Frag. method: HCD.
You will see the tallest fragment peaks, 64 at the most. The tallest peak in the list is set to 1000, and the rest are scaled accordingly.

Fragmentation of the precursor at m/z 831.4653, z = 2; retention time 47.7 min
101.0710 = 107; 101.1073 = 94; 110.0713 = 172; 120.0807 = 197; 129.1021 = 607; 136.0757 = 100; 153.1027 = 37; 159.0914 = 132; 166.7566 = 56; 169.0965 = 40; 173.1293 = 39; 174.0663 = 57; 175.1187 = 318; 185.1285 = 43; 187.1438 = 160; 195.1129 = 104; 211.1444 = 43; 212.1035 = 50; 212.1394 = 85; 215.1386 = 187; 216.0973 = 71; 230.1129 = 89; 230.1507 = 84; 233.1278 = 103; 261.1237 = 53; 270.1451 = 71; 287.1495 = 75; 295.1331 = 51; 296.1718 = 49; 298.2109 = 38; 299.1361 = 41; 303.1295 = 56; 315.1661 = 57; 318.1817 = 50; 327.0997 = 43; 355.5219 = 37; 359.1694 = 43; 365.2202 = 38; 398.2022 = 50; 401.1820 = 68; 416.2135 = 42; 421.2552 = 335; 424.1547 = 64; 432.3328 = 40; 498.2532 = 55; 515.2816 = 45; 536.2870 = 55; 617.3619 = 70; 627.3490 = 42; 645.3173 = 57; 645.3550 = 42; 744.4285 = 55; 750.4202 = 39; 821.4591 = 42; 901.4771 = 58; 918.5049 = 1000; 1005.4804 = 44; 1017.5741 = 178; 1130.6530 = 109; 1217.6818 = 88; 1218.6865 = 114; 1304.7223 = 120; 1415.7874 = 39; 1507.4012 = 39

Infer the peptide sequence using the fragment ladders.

In neutral form, the 2+ precursor at m/z 831.4653 has a mass of 1660.916 Da.

The y series goes from the C-terminus, and its starting value is water plus a proton (19.018):
y1 175.1187: +156.1009 = R
y3 421.2552: +246.1365 = tentatively F + V, order unknown
y4 536.2870: +115.0318 = D
y6 750.4202: +214.1332 = tentatively L/I + T, order unknown
y7 821.4591: +71.0389 = A
y8 918.5049: +97.0458 = P
y9 1017.5741: +99.0692 = V
y10 1130.6530: +113.0789 = L/I
y11 1217.6818: +87.0288 = S
y12 1304.7223: +87.0405 = S
Last y -> MH+ (whole peptide): 357.20 = a gap of unknown composition

The b ladder begins at 1.007 (a proton) and is read from the N-terminus:
b2 230.1507: +229.1434 = tentatively K + T, order unknown
b? 645.3550: +415.2043 = a gap of unknown composition
b? 744.4285: +99.0735 = V

Joining the ladders at b 230.1507 and y 1304.7223: 128.06 = Q

Putting the steps together: [gap 229.1434]QSSLVPA[gap 214.1332]D[gap 246.1365]R. This is not a full sequence. I and L are not distinguished.

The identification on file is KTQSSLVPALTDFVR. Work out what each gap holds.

- KT: calculated 229.143, observed 229.1434
- LT: calculated 214.132, observed 214.1332
- FV: calculated 246.137, observed 246.1365
Total: 1660.915 Da calculated, 1660.916 Da from the precursor.

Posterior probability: 0.99
Identified fragments:
Q immonium: 101.0710
a1+: 101.1073
F immonium: 120.0807
int. PA: 169.0965
y1+: 175.1187
int. AL: 185.1285
int. LT-CO: 187.1438
int. TQ-H2O: 212.1035
b2-H2O+: 212.1394
int. LT: 215.1386
int. QS: 216.0973
int. TQ: 230.1129
b2+: 230.1507
int. QSS: 303.1295
int. QSSL: 416.2135
y3+: 421.2552
int. PALTD: 498.2532
y4+: 536.2870
a6+: 617.3619
b6-H2O+: 627.3490
b6+: 645.3550
b7+: 744.4285
y6+: 750.4202
y7+: 821.4591
y8-NH3+: 901.4771
y8+: 918.5049
y9+: 1017.5741
y10+: 1130.6530
y11+: 1217.6818
y11+ isotope: 1218.6865
y12+: 1304.7223